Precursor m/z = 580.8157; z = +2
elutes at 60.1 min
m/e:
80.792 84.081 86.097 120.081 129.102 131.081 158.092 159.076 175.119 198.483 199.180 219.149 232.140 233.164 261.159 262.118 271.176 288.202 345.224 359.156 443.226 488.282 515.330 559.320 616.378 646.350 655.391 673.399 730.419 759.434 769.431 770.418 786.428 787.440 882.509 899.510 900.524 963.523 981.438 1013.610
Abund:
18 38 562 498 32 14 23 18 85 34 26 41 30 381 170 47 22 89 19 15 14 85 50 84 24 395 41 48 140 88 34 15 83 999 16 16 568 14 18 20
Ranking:
- FNIMAVVPNR: 0.90
Molecular formula: C52H85N15O13S; Intensity explained: 28%; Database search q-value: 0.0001; Protein match: Ubiquitin carboxyl-terminal hydrolase (G4V7F4); Residues: 213-222; Measured neutral mass: 1159.617 Da; Order not fixed by the main ion series: F1-N2, A5-N9
Peak assignments:
86.10	imm. L/I
120.08	imm. F
158.09	y1-NH3
175.12	y1
262.12	b2
655.39	y6
786.43	y7
899.51	y8
Apparently also in the isolation window: FLIGGGTGLIGR, charge 2, m/z 580.84; its peaks: y2 232.14, b2 261.16, y3 345.22, b5 488.28, y5 515.33, y6 616.38, b7 646.35, y7 673.40, y8 730.42, y9 787.44, y10 900.52, y11 1013.61

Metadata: The sample originates from Schistosoma mansoni. Recorded for this sample: material: esophageal fragment of adult worm; time: adult, 45 days after mouse infection. Protein digestion was performed with trypsin. Tandem mass spectra were obtained on Q Exactive HF.